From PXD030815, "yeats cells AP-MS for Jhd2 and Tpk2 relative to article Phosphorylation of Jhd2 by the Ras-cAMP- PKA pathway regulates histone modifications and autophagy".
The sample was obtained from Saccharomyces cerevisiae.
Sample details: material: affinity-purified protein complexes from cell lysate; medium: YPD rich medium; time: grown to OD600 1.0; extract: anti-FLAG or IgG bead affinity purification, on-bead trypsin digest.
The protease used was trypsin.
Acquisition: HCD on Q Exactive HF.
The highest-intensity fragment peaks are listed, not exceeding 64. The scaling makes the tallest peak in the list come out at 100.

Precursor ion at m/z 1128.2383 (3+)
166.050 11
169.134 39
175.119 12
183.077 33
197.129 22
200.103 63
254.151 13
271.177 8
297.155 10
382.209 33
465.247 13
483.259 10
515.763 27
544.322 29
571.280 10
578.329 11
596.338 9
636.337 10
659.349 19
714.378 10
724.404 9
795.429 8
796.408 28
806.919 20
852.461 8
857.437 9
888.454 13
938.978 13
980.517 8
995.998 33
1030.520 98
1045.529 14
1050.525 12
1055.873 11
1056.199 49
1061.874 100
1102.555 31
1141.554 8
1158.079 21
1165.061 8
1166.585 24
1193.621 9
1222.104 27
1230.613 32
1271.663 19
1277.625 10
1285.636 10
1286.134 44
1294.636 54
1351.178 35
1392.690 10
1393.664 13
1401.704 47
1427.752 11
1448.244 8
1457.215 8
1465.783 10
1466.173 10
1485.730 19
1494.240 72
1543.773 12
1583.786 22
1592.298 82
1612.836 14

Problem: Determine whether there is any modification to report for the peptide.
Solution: None.

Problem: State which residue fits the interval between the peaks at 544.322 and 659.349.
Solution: For a gap of 115.027, the match is aspartate (D), with residue mass 115.027.

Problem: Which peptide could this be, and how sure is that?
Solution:
#1 AQPVGQTIQQQNVNTYGQGVLQPHHDLQQR [almost certain, 99%]

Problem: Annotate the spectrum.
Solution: 175.119: y1, 544.322: y4, 659.349: y5, 796.408: y6, 1030.520: y8, 515.763: y8++, 1271.663: y10, 636.337: y10++, 1427.752: y12, 714.378: y12++, 1612.836: y14, 806.919: y14++, 888.454: y15++, 938.978: y16++, 995.998: y17++, 1045.529: y18++, 1102.555: y19++, 1166.585: y20++, 1230.613: y21++, 1294.636: y22++, 1351.178: y23++, 1401.704: y24++, 1494.240: y26++, 1543.773: y27++, 1592.298: y28++, 1061.874: y28+++, 200.103: b2, 297.155: b3, 795.429: b8, 1141.554: y9-NH3, 571.280: y9-NH3++, 1158.079: y20-NH3++, 1222.104: y21-NH3++, 1286.134: y22-NH3++, 1392.690: y24-H2O++, 1457.215: y25-NH3++, 1485.730: y26-NH3++, 1583.786: y28-NH3++, 183.077: b2-NH3, 1285.636: b24-NH3++, 169.134: int(PV-CO), 197.129: int(PV), 254.151: int(PVG), 382.209: int(QPVG), 483.259: int(PVGQT), 596.338: int(PVGQTI)